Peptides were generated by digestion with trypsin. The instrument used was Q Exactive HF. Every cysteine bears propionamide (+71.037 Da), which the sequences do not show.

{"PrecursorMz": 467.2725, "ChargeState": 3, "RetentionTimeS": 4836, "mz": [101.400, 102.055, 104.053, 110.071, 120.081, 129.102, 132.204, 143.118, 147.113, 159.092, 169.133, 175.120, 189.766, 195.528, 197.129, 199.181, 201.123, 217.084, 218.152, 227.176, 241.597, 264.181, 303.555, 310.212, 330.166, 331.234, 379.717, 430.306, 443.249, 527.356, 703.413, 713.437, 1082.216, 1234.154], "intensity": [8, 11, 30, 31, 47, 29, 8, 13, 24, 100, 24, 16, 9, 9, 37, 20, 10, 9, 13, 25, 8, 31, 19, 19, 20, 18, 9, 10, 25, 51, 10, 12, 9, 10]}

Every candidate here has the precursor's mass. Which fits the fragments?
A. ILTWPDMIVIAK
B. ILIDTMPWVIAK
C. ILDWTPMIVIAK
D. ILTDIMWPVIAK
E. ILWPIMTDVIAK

Option D, ILTDIMWPVIAK. A count of matched b and y ions gives 5 for A, 6 for B, 5 for C, 9 for D and 5 for E.

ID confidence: 0.99
Fragment assignments:
immonium W 159.092
y5 527.356
int. PV 197.129
y5^2 264.181
immonium M 104.053
y1-H2O 129.102
b2 227.176
b4 443.249
y1 147.113
int. PV-CO 169.133
a2 199.181
int. LTD 330.166
b3-H2O 310.212
y3 331.234
y2 218.152
y6 713.437
y2-NH3 201.123
y4 430.306
int. TD 217.084